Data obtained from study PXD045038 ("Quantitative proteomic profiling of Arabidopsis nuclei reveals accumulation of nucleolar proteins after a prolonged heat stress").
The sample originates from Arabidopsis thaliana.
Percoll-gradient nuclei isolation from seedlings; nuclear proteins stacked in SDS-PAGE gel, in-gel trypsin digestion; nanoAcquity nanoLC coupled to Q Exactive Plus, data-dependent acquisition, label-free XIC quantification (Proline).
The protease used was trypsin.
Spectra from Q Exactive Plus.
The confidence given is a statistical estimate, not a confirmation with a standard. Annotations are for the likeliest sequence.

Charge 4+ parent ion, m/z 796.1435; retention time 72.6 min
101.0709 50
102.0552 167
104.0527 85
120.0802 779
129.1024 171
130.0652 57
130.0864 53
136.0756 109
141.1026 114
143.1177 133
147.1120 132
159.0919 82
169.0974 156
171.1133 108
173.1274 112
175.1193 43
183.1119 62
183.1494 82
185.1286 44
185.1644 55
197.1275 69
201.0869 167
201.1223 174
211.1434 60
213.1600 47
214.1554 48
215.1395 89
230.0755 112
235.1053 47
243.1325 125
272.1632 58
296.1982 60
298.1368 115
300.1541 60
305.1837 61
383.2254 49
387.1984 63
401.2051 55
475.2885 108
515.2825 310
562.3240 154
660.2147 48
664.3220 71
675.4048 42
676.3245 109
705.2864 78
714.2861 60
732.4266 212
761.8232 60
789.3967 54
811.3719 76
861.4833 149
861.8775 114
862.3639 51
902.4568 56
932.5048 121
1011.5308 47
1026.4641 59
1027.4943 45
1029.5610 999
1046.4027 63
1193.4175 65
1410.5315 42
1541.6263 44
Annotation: 147.1120 y1+, 305.1837 y3+, 475.2885 y5+, 562.3240 y6+, 675.4048 y7+, 732.4266 y8+, 861.4833 y9+, 932.5048 y10+, 1029.5610 y11+, 515.2825 y11++, 230.0755 b2+, 660.2147 b6+, 1046.4027 b9+, 714.2861 b12++, 129.1024 y1-H2O+, 130.0864 y1-NH3+, 201.1223 y4-NH3++, 1410.5315 b12-NH3+, 705.2864 b12-H2O++, 761.8232 b13-H2O++, 861.8775 b15-H2O++, 862.3639 b15-NH3++, 141.1026 int(PA-CO), 143.1177 int(VA-CO), 169.0974 int(PA), 171.1133 int(VA), 183.1494 int(IP-CO), 185.1644 int(LV-CO), 201.0869 int(AE), 211.1434 int(IP), 213.1600 int(LV), 215.1395 int(EI-CO), 243.1325 int(EI), 272.1632 int(TVA), 300.1541 int(VAE), 401.2051 int(TVAE), 102.0552 imm(E), 120.0802 imm(F)
Candidate: NDDEDAKEEFFSLVTVAEIPAEGLSGLGTK
P(correct): 0.90
Mods: none | Molecular formula: C139H217N33O52 | Calculated mass: 3180.5350 Da | Matched intensity: 76% | Stretches of unproven order: N1-D2, D3-A6, K7-E9, F10-S12, L13-I19, G26-L27, G28-T29